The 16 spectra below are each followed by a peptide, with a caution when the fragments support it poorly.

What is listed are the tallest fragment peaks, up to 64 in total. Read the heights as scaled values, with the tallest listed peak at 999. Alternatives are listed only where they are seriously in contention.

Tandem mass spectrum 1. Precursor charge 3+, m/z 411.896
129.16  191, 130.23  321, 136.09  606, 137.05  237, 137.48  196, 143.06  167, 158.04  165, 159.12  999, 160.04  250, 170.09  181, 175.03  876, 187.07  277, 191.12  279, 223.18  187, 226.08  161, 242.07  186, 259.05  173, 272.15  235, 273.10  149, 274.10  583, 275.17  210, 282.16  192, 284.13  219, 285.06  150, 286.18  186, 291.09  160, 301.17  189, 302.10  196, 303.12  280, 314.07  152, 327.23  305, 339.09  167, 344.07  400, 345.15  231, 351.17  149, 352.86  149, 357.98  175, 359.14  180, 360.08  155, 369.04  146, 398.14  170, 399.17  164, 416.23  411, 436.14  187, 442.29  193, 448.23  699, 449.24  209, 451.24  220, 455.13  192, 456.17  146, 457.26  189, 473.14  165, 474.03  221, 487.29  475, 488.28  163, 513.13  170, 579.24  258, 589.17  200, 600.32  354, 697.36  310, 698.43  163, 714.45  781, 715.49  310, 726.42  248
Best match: FADWNLALKR (prob. 0.95)
Modified residues: none | Chemical formula: C58H88N16O14 | Bonds covered: 6 of 9 | From protein: Tetratricopeptide TPR_2 (Tery_0626, Q118K6)
Explained peaks: 159.12 Imm-W, 175.03 y1, 714.45 y6, 487.29 y4, 416.23 y3, 600.32 y5, 715.49 y6 13C, 303.12 y2, 158.04 y1-NH3, 488.28 y4 13C

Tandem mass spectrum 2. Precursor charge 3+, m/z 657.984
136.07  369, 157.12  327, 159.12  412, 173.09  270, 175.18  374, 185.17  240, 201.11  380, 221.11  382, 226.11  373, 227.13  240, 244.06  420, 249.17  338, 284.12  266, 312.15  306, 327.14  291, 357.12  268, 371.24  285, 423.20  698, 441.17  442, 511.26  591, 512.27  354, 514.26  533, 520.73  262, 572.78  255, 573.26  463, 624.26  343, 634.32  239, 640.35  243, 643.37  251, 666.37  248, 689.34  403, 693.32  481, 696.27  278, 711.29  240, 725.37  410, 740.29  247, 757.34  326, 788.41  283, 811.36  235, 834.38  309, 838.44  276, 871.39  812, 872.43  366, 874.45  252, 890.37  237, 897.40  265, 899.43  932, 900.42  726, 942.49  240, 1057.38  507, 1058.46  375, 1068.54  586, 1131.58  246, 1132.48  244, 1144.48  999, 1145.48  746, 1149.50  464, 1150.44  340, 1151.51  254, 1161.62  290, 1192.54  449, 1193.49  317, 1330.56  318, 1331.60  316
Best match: unidentified

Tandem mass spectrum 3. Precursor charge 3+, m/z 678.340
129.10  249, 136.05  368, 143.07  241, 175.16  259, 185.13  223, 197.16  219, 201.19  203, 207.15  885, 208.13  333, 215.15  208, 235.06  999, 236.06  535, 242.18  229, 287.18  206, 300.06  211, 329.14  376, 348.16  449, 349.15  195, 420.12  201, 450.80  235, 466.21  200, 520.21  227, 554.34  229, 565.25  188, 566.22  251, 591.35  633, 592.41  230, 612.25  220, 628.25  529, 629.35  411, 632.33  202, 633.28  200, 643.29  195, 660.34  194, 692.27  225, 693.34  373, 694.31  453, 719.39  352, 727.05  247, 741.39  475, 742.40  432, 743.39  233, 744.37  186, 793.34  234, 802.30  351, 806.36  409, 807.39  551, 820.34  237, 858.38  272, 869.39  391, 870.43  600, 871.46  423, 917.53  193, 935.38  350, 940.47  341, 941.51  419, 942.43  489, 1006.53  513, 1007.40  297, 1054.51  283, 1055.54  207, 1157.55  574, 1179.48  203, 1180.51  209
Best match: ELGIQAEIEETTSNKQDK (prob. 0.85); or other (prob. 0.15)
Modified residues: none | Chemical formula: C84H141N23O35 | Bonds covered: 7 of 17 | From protein: ATPase AAA-2 (Tery_3380, Q10Z43)
Explained peaks: 741.39 b7, 719.39 y6, 129.10 y1-H2O, 820.34 y7, 612.25 b6, 300.06 b3, 215.15 a2, 1179.48 y10, 632.33 y5

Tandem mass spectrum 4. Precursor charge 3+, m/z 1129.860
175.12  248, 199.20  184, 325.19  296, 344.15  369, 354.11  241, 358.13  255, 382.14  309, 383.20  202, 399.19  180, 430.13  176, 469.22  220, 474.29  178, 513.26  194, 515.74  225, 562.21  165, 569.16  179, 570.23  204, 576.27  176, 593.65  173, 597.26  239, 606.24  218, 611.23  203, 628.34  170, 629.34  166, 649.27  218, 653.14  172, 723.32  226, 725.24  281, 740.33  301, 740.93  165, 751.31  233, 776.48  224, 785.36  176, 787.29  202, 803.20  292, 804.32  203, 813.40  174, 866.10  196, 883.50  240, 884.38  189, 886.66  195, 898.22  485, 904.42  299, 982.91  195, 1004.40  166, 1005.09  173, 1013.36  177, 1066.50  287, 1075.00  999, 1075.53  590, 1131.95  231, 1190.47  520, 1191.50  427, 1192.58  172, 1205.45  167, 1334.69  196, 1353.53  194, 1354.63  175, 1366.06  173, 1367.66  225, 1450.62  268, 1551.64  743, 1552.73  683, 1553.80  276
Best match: DSQNDNENPILPGLNSQPTYWTYHELWR (prob. 0.90)
Modified residues: none | Chemical formula: C151H215N41O49 | Bonds covered: 9 of 27 | From protein: ATP-grasp domain-containing protein (Tery_2975, Q110E1)
Explained peaks: 1075.00 y17²⁺, 1551.64 y11, 1552.73 y11 13C, 1190.47 y8, 1191.50 y8 13C, 344.15 y2-NH3, 740.33 y5, 803.20 b7, 175.12 y1, 723.32 y5-NH3, 776.48 y11²⁺, 1353.53 y9, 474.29 y3, 1354.63 y9 13C, 1004.40 y7

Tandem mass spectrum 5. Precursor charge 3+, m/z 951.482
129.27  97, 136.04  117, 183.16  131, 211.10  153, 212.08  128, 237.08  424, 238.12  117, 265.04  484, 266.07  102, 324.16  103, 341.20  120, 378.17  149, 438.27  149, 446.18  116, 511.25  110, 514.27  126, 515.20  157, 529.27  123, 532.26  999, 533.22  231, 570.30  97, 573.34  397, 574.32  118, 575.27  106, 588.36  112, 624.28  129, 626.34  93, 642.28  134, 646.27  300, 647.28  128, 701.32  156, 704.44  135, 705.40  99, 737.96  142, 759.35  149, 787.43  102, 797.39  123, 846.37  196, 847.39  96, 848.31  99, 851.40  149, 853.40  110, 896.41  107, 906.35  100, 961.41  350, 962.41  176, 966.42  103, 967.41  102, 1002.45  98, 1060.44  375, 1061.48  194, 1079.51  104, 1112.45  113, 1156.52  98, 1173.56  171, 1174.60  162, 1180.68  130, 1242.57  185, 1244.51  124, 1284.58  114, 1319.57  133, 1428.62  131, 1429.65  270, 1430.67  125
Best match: unknown

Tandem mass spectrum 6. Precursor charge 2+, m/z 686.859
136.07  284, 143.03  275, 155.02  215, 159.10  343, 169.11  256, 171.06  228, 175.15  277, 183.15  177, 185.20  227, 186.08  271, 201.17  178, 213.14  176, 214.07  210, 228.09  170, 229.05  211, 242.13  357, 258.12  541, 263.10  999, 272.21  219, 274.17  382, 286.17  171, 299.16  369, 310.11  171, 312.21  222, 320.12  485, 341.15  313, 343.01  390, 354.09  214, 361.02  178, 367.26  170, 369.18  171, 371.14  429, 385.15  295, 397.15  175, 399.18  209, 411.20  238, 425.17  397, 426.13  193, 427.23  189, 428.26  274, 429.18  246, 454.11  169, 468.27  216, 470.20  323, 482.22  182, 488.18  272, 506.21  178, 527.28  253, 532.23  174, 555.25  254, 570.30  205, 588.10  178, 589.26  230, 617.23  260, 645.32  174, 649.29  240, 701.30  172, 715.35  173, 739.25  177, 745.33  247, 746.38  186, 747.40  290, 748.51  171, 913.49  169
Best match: SALAYHFATVHR (prob. 0.35); or other (prob. 0.65)
Explained peaks: 343.01 b4, 159.10 b2, 136.07 Imm-Y, 175.15 y1, 488.18 b5-H2O, 411.20 y3, 312.21 y2, 272.21 b3, 506.21 b5

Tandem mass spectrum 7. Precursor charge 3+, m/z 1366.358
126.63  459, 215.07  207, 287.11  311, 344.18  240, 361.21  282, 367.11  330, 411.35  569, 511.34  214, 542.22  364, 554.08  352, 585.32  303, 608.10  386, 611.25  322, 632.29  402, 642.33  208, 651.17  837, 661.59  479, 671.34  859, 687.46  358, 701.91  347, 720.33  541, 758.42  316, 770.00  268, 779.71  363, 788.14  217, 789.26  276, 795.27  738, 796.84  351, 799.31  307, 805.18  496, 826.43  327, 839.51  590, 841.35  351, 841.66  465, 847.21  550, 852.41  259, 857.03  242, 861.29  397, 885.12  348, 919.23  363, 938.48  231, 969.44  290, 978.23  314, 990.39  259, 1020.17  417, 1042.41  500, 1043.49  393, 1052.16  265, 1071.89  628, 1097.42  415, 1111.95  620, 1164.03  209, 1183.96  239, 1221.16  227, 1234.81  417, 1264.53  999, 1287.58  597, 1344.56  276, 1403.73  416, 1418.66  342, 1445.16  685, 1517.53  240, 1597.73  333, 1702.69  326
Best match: unknown

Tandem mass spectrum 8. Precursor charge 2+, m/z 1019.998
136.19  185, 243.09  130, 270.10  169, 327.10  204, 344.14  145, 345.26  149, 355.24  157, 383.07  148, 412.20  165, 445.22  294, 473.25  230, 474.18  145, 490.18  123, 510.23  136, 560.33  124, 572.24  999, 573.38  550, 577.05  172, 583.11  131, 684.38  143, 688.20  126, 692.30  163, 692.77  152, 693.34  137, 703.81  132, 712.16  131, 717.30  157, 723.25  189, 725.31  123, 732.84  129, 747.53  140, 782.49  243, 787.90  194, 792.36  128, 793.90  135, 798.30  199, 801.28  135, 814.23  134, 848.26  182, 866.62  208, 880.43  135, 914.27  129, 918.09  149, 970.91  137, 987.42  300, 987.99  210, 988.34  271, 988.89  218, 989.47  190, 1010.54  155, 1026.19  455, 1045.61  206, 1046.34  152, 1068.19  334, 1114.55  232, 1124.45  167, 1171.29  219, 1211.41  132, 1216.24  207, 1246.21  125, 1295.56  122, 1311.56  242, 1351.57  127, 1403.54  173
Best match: unassigned

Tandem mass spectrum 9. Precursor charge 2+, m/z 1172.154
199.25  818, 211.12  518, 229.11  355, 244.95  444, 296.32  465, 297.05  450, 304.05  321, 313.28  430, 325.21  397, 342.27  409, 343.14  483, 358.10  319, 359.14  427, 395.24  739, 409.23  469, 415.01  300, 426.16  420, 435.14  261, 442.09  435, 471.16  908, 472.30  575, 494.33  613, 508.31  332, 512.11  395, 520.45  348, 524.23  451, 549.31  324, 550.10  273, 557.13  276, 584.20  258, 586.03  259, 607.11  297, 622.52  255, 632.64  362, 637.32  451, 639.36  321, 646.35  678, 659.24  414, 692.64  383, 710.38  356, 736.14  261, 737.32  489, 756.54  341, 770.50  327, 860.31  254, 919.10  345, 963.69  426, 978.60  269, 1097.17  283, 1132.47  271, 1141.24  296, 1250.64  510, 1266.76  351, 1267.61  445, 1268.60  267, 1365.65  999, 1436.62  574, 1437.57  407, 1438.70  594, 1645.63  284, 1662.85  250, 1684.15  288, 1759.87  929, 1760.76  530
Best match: LIDEIPILAVAAMFAEGTTVIR (prob. 0.90)
Modified residues: none | Chemical formula: C107H179N25O31S | Bonds covered: 8 of 21 | From protein: 3-phosphoshikimate 1-carboxyvinyltransferase (aroA, Q10VA4)
Explained peaks: 1365.65 y13, 1759.87 y17, 471.16 b4, 199.25 a2, 646.35 y6, 1436.62 y14, 1760.76 y17 13C, 342.27 b3, 1437.57 y14 13C, 1266.76 y12, 978.60 b9, 584.20 b5, 1662.85 y16

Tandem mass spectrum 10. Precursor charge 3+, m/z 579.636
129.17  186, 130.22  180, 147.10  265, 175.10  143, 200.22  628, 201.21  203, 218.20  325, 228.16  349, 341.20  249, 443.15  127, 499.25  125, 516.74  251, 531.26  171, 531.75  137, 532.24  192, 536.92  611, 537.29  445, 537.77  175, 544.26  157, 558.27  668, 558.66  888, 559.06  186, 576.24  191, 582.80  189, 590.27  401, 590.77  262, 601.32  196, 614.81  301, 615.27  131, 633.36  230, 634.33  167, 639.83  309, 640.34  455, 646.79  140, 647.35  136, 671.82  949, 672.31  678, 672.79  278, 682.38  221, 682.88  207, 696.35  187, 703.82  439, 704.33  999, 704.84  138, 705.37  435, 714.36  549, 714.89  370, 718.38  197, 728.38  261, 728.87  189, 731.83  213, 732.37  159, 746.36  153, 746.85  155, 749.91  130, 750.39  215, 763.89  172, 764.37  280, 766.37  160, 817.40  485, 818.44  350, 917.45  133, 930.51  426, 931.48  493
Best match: RRPGPSM[Oxidation]SM[Oxidation]FLNIAK (prob. 0.99)
Modified residues: oxidation on M7 and oxidation on M9 | Chemical formula: C74H125N23O21S2 | Bonds covered: 8 of 14 | From protein: Uncharacterized protein (Tery_3548, Q10YP0)
Explained peaks: 558.27 y5, 200.22 y2-H2O, 703.82 b12²⁺, 590.27 b10²⁺, 218.20 y2, 147.10 y1, 516.74 b9²⁺, 633.36 b6-H2O, 129.17 a1 or y1-H2O, 544.26 y9²⁺, 646.79 b11²⁺, 443.15 b8²⁺

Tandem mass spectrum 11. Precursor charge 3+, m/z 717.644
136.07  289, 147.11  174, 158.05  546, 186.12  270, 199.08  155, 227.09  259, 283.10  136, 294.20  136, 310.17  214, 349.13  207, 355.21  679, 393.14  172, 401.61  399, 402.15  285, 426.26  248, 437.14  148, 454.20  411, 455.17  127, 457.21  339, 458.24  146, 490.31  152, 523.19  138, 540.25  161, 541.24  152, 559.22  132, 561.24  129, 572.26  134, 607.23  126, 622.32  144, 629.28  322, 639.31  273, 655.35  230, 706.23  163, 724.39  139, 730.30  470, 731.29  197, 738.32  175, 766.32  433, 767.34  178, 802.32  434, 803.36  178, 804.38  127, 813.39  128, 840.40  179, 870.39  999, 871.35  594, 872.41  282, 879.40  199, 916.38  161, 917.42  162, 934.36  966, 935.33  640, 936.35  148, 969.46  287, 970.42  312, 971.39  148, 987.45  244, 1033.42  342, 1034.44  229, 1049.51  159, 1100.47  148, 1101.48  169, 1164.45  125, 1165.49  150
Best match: NAPEQVSNM[Oxidation]MVGM[Oxidation]TGDFYK (prob. 0.90); or NAPEQVSNMM[Oxidation]VGM[Oxidation]TGDFYK (prob. 0.10)
The site of the modification is ambiguous.
Modified residues: oxidation on M9 and oxidation on M13 | Chemical formula: C90H139N23O32S3 | Bonds covered: 15 of 18 | From protein: Nitroreductase (Tery_2657, Q111H3)
Explained peaks (top candidate): 870.39 y15²⁺, 934.36 y8, 935.33 y8 13C, 158.05 a2, 730.30 y6, 1033.42 y9, 457.21 y3, 629.28 y5, 136.07 Imm-Y, 639.31 b6, 186.12 b2, 987.45 b9, 1034.44 y9 13C, 310.17 y2, 731.29 y6 13C, 840.40 b8, 147.11 y1, 540.25 b5, 916.38 y8-H2O, 1100.47 b10-H2O, 523.19 b5-NH3, 283.10 b3, 572.26 y4, 1164.45 y10

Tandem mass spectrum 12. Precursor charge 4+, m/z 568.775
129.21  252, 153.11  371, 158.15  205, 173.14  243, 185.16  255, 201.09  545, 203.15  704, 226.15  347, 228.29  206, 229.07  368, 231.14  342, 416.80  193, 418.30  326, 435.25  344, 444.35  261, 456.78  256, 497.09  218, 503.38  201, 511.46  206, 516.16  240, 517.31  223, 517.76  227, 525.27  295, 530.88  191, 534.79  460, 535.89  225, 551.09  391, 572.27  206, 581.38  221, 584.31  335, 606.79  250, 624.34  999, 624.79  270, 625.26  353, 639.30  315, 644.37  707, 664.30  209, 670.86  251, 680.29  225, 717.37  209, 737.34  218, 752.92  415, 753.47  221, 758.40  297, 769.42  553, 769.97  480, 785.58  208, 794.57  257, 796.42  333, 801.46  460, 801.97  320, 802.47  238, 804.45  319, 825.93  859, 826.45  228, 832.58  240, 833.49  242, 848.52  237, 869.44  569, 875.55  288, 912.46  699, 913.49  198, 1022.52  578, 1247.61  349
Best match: TEPM[Oxidation]VINMGPHHPSM[Oxidation]HGVLR (prob. 0.55); or TEPMVINM[Oxidation]GPHHPSM[Oxidation]HGVLR (prob. 0.35)
The site of the modification is ambiguous.
From protein: NAD(P)H-quinone oxidoreductase subunit H (ndhH, Q10VG2)
Explained peaks (top candidate): 203.15 a2, 912.46 y8, 801.46 b7, 534.79 b10-H2O²⁺, 231.14 b2, 525.27 y9²⁺, 444.35 y4, 456.78 y8²⁺, 670.86 y12²⁺, 581.38 y5, 158.15 y1-NH3, 913.49 y8 13C

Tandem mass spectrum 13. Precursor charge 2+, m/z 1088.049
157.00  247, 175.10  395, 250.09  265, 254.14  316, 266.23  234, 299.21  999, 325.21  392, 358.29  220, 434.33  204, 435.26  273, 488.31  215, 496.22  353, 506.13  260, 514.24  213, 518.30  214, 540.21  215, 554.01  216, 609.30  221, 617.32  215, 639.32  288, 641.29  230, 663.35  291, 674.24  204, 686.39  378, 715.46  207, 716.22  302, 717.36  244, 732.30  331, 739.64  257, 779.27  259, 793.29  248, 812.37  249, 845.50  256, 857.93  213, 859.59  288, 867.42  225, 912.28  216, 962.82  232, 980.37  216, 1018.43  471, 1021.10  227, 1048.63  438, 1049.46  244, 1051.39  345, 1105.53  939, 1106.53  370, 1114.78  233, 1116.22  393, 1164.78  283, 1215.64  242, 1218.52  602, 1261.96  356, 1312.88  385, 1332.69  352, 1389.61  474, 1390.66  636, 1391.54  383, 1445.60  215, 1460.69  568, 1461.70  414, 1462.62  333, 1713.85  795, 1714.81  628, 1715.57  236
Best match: IANYPGVAGNISGNALLDEMR (prob. 0.99)
Modified residues: none | Chemical formula: C93H151N27O31S | Bonds covered: 11 of 20 | From protein: Thioredoxin-disulfide reductase (Tery_1699, Q114W0)
Explained peaks: 299.21 b3, 1105.53 y10, 1713.85 y17, 1714.81 y17 13C, 1218.52 y11, 1460.69 y14, 1389.61 y13, 1018.43 y9, 1461.70 y14 13C, 175.10 y1, 1106.53 y10 13C, 1332.69 y12, 663.35 y5, 435.26 y3, 157.00 a2 or y1-H2O, 857.93 y17²⁺, 715.46 b7, 434.33 a4

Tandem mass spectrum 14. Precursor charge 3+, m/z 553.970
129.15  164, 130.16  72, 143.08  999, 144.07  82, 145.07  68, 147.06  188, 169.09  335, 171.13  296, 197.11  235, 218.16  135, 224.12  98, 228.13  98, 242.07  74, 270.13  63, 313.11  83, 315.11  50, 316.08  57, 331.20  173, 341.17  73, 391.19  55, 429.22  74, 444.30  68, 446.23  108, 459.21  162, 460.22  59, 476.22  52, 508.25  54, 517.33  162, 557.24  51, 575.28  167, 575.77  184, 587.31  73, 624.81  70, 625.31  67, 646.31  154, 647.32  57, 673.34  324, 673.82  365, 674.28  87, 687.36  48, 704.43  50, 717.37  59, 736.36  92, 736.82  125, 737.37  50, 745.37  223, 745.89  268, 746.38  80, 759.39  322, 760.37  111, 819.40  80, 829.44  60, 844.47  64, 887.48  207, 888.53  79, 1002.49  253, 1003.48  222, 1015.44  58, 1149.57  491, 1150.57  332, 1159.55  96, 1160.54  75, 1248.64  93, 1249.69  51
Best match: GLGSPVFDKLEADLAK (prob. 0.99)
Modified residues: none | Chemical formula: C75H122N18O24 | Bonds covered: 14 of 15 | From protein: Chorismate synthase (aroC, Q110N5)
Explained peaks: 143.08 a2, 1149.57 y10, 673.82 y12²⁺, 1150.57 y10 13C, 759.39 y7, 171.13 b2, 745.89 y14²⁺, 1002.49 y9, 887.48 y8, 147.06 y1, 575.77 y10²⁺, 331.20 y3, 129.15 y1-H2O, 517.33 y5, 646.31 y6, 218.16 y2, 760.37 y7 13C, 446.23 y4, 228.13 b3, 224.12 y4²⁺, 1248.64 y11, 736.36 y14-H2O²⁺, 313.11 y3-H2O, 888.53 y8 13C, 429.22 y4-NH3, 624.81 y11²⁺, 444.30 y8²⁺, 717.37 y13²⁺, 647.32 y6 13C, 508.25 b10²⁺, 1249.69 y11 13C, 315.11 b4

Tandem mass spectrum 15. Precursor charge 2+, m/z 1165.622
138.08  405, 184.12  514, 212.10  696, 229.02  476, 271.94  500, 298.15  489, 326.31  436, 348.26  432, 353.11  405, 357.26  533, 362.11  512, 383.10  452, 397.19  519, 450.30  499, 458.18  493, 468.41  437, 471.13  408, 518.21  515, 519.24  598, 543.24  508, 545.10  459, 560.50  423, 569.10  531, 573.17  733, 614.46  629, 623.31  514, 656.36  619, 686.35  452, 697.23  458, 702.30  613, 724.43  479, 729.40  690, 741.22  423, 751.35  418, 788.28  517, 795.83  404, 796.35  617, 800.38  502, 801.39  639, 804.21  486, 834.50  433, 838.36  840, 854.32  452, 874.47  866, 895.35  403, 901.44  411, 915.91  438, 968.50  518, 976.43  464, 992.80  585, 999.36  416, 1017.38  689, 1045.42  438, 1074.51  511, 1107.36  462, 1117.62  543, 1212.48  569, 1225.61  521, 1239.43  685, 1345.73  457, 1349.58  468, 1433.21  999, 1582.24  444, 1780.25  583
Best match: LMETNITLANLSGATLEGVNLR (prob. 0.60); or other (prob. 0.40)
Explained peaks: 702.30 b6, 800.38 y7, 901.44 y8

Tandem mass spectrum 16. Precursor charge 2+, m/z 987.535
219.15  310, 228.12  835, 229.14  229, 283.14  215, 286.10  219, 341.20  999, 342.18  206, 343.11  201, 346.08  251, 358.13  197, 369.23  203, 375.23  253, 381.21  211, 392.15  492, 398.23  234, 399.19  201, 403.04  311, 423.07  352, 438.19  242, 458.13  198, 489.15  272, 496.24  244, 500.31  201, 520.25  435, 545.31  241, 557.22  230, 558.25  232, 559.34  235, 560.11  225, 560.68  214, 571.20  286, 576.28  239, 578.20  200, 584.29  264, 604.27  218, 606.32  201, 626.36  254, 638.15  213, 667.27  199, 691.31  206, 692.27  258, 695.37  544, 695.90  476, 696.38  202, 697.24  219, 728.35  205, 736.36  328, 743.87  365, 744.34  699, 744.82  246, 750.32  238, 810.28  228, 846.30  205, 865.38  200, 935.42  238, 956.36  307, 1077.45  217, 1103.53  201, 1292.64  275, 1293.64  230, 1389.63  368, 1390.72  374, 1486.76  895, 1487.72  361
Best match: INLM[Oxidation]PPPLDFLTTLSTGK (prob. 0.90)
Modified residues: oxidation on M4 | Chemical formula: C90H148N20O27S | Bonds covered: 7 of 17 | From protein: Indole-3-glycerol phosphate synthase (trpC, Q10ZM7)
Explained peaks: 341.20 b3, 1486.76 y14, 228.12 b2, 744.34 y14²⁺, 695.37 y13²⁺, 392.15 y4, 1390.72 y13 13C, 1389.63 y13, 1487.72 y14 13C, 1292.64 y12, 375.23 y4-NH3, 1293.64 y12 13C, 557.22 a5, 606.32 y6

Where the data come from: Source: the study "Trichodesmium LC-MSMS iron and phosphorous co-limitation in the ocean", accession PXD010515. Origin (species): Trichodesmium erythraeum IMS101. Experimental condition: strain: IMS101. Proteins were digested with trypsin. The instrument used was Orbitrap Fusion. Fragments were measured at unit resolution, so match them within 0.5 m/z.